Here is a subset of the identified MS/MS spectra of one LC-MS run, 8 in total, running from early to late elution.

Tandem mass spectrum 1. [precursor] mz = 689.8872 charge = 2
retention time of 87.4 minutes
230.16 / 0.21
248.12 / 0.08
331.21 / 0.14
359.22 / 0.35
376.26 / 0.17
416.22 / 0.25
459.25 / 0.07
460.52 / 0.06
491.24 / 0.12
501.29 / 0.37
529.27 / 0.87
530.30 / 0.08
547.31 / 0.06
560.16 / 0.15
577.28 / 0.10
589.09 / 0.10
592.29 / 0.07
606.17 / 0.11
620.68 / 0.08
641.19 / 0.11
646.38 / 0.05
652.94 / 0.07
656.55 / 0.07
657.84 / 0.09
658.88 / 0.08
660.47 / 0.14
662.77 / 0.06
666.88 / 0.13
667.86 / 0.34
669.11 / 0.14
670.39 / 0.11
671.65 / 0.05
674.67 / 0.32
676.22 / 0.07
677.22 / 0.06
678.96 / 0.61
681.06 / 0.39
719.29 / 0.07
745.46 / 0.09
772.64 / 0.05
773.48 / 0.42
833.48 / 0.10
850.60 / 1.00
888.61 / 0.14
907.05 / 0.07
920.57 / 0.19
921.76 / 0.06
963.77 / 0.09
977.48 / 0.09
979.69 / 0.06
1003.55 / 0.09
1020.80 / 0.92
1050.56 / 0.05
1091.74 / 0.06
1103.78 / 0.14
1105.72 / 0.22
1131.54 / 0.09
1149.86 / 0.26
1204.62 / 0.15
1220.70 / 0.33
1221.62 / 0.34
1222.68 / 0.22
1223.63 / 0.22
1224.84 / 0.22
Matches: {"(+229.16)-Q(+0.98)GIPFFGQVR": "very strong"}
PTMs: a TMT 6/10/11-plex tag on the N-terminus and deamidation on Q1
Chemical formula: C62[13C]4H100N15[15N]O16
Monoisotopic mass: 1377.7608 Da
Error: -0.7 ppm
Peak labels: 331.21 -> a1; 359.22 -> b1; 416.22 -> b2; 459.25 -> y4; 501.29 -> a3; 529.27 -> b3; 530.30 -> b3 M+1; 606.17 -> y5; 681.06 -> precursor-H2O++; 745.46 -> a5; 773.48 -> b5; 833.48 -> y7-NH3; 850.60 -> y7; 920.57 -> b6; 921.76 -> b6 M+1; 963.77 -> y8; 977.48 -> b7; 1003.55 -> y9-NH3; 1020.80 -> y9; 1105.72 -> b8; 1204.62 -> b9

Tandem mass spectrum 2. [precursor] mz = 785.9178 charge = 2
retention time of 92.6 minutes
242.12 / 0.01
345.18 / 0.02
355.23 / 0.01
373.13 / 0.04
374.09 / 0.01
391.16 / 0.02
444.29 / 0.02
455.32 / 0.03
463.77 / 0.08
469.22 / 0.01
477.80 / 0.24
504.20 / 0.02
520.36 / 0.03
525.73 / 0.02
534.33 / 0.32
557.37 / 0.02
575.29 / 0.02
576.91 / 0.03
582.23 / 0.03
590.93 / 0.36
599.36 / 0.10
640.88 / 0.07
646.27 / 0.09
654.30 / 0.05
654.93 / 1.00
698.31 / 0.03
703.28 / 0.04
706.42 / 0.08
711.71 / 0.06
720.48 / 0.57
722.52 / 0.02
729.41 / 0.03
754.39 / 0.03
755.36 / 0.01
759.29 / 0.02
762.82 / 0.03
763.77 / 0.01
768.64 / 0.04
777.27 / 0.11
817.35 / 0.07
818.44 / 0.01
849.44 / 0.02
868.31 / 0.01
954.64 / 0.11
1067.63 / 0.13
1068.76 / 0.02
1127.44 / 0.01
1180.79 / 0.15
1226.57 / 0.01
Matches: {"(+229.16)-DVMQNHLLQML": "very strong"}
PTMs: a TMT 6/10/11-plex tag on the N-terminus
Chemical formula: C65[13C]4H116N17[15N]O19S2
Monoisotopic mass: 1569.8210 Da
Error: +0.0 ppm
Peak labels: 373.13 -> y3-H2O; 374.09 -> y3-H2O M+1; 477.80 -> b6++; 534.33 -> b7++; 590.93 -> b8++; 599.36 -> y5-H2O; 654.93 -> b9++; 703.28 -> b4; 720.48 -> b10++; 754.39 -> y6; 755.36 -> y6 M+1; 777.27 -> precursor-H2O++; 817.35 -> b5; 818.44 -> b5 M+1; 954.64 -> b6; 1067.63 -> b7; 1068.76 -> b7 M+1; 1180.79 -> b8

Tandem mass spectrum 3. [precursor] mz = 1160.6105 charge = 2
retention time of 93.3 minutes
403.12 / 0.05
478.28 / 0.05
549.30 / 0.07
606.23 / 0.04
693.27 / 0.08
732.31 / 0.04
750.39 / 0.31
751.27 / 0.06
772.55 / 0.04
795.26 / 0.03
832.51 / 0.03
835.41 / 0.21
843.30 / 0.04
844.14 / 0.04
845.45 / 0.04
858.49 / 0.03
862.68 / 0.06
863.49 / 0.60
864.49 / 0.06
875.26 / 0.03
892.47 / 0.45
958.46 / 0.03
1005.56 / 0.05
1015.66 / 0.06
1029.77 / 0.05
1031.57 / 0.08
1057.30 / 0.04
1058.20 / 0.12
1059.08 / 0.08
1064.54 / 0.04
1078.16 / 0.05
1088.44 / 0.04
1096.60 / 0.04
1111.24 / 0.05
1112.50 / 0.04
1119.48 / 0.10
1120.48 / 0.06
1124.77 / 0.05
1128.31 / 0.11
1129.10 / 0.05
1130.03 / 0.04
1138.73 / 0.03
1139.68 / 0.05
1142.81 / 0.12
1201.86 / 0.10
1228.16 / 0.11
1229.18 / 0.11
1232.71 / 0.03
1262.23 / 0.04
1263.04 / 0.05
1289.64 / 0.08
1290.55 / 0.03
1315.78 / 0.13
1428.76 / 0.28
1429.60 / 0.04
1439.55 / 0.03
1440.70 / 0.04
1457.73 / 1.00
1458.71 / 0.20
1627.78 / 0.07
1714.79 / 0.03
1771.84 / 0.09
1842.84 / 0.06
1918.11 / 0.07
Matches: {"(+229.16)-TFAGSGIPAGINIPNYDDLR": "very strong"}
PTMs: a TMT 6/10/11-plex tag on the N-terminus
Chemical formula: C101[13C]4H163N26[15N]O32
Monoisotopic mass: 2319.2062 Da
Error: +0.1 ppm
Peak labels: 403.12 -> y3; 478.28 -> b2; 549.30 -> b3; 606.23 -> b4; 693.27 -> b5; 732.31 -> b6-H2O; 750.39 -> b6; 751.27 -> b6 M+1; 795.26 -> y6; 835.41 -> a7; 845.45 -> b7-H2O; 863.49 -> b7; 864.49 -> b7 M+1; 875.26 -> y7-NH3; 892.47 -> y7; 1005.56 -> y8; 1031.57 -> b9; 1088.44 -> b10; 1119.48 -> y9; 1120.48 -> y9 M+1; 1201.86 -> b11; 1232.71 -> y10; 1289.64 -> y11; 1290.55 -> y11 M+1; 1315.78 -> b12; 1428.76 -> b13; 1429.60 -> b13 M+1; 1440.70 -> y13-NH3; 1457.73 -> y13; 1458.71 -> y13 M+1; 1627.78 -> y15; 1714.79 -> y16; 1771.84 -> y17; 1842.84 -> y18; 1918.11 -> b17

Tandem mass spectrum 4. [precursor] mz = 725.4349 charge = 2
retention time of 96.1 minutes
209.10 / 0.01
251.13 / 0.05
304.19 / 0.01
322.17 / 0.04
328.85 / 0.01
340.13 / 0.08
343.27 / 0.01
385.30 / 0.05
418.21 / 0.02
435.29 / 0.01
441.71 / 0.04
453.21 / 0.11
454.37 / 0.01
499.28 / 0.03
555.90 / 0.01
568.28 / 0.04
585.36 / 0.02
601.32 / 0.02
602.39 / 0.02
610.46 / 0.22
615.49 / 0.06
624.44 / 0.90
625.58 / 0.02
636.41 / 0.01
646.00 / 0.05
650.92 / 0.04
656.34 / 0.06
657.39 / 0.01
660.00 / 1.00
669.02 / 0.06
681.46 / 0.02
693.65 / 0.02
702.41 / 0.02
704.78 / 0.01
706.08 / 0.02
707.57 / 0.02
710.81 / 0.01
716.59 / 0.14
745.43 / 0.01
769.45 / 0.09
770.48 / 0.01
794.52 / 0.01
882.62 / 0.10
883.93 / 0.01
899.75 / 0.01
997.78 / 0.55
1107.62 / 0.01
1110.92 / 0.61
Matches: {"(+229.16)-LNQALLDLHAL": "very strong"}
PTMs: a TMT 6/10/11-plex tag on the N-terminus
Chemical formula: C63[13C]4H113N16[15N]O18
Monoisotopic mass: 1448.8554 Da
Error: -0.1 ppm
Peak labels: 322.17 -> y3-H2O; 340.13 -> y3; 453.21 -> y4; 454.37 -> y4 M+1; 624.44 -> b9++; 656.34 -> b4; 657.39 -> b4 M+1; 660.00 -> b10++; 681.46 -> y6; 716.59 -> precursor-H2O++; 769.45 -> b5; 770.48 -> b5 M+1; 882.62 -> b6

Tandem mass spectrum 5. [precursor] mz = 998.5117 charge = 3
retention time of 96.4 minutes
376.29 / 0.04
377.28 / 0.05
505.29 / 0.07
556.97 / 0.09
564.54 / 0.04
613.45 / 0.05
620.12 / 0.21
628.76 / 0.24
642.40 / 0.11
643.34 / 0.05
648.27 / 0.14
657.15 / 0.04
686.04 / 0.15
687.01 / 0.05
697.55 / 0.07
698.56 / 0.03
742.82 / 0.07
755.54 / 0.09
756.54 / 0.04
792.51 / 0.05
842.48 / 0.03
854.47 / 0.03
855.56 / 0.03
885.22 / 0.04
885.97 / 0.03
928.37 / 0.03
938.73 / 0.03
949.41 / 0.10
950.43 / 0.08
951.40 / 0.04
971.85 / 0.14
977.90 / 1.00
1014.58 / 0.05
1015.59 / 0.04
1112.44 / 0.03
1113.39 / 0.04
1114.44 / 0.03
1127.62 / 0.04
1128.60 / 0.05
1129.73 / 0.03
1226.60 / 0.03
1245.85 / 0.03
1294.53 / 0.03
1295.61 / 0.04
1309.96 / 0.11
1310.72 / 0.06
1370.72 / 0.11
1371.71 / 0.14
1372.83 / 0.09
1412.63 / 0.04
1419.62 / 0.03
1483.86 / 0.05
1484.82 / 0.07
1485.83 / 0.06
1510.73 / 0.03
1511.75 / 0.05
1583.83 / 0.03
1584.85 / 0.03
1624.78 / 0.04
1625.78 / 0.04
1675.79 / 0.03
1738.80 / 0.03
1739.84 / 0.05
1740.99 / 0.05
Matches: {"(+229.16)-M(+15.99)PC(+57.02)AEDYLSVVLN(+0.98)QLC(+57.02)VLHEK(+229.16)": "strong", "(+229.16)-M(+15.99)PC(+57.02)AEDYLSVVLNQ(+0.98)LC(+57.02)VLHEK(+229.16)": "very weak"}
Positional isomers that this scan does not fully resolve.
PTMs: a TMT 6/10/11-plex tag on the N-terminus, oxidation on M1, carbamidomethylation on C3, deamidation on N13, carbamidomethylation on C16 and a TMT 6/10/11-plex tag on K21
Chemical formula: C125[13C]8H215N29[15N]2O40S3
Monoisotopic mass: 2992.5114 Da
Error: +0.6 ppm
Peak labels, taking the likeliest candidate: 376.29 -> y1; 377.28 -> b1; 505.29 -> y2; 556.97 -> b7++; 564.54 -> y7++; 642.40 -> y3; 643.34 -> y3 M+1; 686.04 -> y9++; 755.54 -> y4; 756.54 -> y4 M+1; 854.47 -> y5; 885.22 -> y13++; 949.41 -> b6; 1014.58 -> y6; 1015.59 -> y6 M+1; 1112.44 -> b7; 1127.62 -> y7; 1294.53 -> b9-H2O; 1309.96 -> b20++; 1370.72 -> y9; 1483.86 -> y10; 1510.73 -> b11; 1738.80 -> b13

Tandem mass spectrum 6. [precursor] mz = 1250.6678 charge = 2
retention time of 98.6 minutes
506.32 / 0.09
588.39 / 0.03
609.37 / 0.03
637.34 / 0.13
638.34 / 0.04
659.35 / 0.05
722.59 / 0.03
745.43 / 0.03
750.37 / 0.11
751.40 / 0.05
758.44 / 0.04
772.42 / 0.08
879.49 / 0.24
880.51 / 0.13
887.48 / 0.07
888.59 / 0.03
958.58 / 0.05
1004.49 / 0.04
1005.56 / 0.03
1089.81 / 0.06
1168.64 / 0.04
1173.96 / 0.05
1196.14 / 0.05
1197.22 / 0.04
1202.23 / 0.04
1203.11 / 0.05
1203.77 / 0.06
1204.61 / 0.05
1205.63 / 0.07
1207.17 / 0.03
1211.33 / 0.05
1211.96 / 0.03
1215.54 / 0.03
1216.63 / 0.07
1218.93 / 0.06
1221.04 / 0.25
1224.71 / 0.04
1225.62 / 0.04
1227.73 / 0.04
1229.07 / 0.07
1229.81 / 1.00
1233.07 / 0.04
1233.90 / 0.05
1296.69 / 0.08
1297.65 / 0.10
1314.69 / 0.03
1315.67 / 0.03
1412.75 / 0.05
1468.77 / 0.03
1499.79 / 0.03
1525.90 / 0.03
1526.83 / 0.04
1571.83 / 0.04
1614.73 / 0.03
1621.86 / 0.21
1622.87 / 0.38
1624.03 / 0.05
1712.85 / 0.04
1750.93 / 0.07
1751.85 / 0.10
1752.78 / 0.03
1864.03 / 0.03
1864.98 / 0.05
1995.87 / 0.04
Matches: {"(+229.16)-IYMIEPIDEYC(+57.02)VQQLK(+229.16)": "very strong"}
PTMs: a TMT 6/10/11-plex tag on the N-terminus, carbamidomethylation on C11 and a TMT 6/10/11-plex tag on K16
Chemical formula: C108[13C]8H184N22[15N]2O32S2
Monoisotopic mass: 2499.3159 Da
Error: +2.1 ppm
Peak labels: 506.32 -> b2; 609.37 -> a3; 637.34 -> b3; 638.34 -> b3 M+1; 722.59 -> a4; 745.43 -> y4; 750.37 -> b4; 751.40 -> b4 M+1; 879.49 -> b5; 880.51 -> b5 M+1; 958.58 -> b6-H2O; 1004.49 -> y6; 1204.61 -> b8; 1296.69 -> y8; 1468.77 -> a10; 1621.86 -> y11; 1750.93 -> y12; 1864.03 -> y13; 1864.98 -> y13 M+1

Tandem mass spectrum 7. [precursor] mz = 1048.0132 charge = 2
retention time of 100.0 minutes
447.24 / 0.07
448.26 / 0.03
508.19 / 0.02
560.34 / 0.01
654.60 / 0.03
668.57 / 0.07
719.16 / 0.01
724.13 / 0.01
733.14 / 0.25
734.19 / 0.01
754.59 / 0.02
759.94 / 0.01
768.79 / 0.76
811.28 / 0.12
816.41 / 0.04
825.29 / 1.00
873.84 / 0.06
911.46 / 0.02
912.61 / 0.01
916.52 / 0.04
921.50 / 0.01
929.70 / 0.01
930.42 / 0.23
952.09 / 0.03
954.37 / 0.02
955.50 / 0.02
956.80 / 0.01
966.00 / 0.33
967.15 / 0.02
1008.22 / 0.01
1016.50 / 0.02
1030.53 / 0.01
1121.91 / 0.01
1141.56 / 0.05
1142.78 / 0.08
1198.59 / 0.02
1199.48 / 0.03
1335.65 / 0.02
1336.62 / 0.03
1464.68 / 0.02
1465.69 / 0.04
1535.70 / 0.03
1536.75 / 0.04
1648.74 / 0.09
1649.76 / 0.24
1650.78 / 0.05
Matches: {"(+229.16)-GETFSC(+57.02)MVGHEALPLAF": "very strong"}
PTMs: a TMT 6/10/11-plex tag on the N-terminus and carbamidomethylation on C6
Chemical formula: C91[13C]4H144N21[15N]O27S2
Monoisotopic mass: 2094.0117 Da
Error: +0.1 ppm
Peak labels: 447.24 -> y4; 560.34 -> y5; 668.57 -> b10++; 733.14 -> b11++; 768.79 -> b12++; 825.29 -> b13++; 911.46 -> b6; 912.61 -> b6 M+1; 930.42 -> b15++; 1141.56 -> b8; 1198.59 -> b9; 1335.65 -> b10; 1464.68 -> b11; 1535.70 -> b12; 1648.74 -> b13

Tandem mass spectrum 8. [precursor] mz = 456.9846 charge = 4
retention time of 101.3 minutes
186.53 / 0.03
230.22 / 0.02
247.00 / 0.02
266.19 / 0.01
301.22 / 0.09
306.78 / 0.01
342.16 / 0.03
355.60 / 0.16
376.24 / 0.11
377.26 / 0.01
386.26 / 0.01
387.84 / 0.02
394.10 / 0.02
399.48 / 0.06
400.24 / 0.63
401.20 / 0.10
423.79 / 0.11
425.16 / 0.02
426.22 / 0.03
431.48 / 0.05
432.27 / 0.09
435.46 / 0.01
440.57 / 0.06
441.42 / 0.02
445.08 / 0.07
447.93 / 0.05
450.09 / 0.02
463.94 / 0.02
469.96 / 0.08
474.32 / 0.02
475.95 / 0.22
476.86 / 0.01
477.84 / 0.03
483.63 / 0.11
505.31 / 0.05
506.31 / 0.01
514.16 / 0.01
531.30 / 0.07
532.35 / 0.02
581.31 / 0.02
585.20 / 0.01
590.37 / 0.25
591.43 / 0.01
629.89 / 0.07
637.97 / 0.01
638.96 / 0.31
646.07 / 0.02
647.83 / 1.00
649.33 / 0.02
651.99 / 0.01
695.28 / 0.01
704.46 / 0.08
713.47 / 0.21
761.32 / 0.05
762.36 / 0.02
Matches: {"(+229.16)-AVMDDFAAFVEK(+229.16) and an aluminium ion in place of three protons (+23.958 Da), position not fixed by the fragments": "strong"}
Peak labels: 301.22 -> b1; 376.24 -> y1; 377.26 -> y1 M+1; 400.24 -> b2; 401.20 -> b2 M+1; 423.79 -> y5++; 531.30 -> b3; 532.35 -> b3 M+1; 581.31 -> y8-H2O++; 590.37 -> y8++ or b9-H2O++; 638.96 -> y9-H2O++; 647.83 -> y9++; 704.46 -> y10-H2O++; 713.47 -> y10++; 761.32 -> b5; 762.36 -> b5 M+1

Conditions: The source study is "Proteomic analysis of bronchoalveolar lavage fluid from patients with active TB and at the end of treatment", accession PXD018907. The specimen is from Homo sapiens. Exploratory study of the host proteome in bronchoalveolar lavage fluid supernatant from tuberculosis patients, comparing active pretreatment TB cases with clinically cured patients at the end of standard 6-month therapy (one of whom later relapsed). All ten patient samples were multiplexed in a single TMT 10-plex set and fractionated into 10 fractions before LC-MS. Conditions of this sample: material: bronchoalveolar lavage fluid supernatant; mixed groups: active TB pretreatment and end of treatment in one TMT set; extract: albumin and IgG depleted, C18 StageTip fractionated peptides; fraction: fraction 6. Proteins were proteolysed with trypsin. Run on Orbitrap Fusion Lumos, fragmented with CID. Fragments were measured at unit resolution, so match them within 0.5 m/z.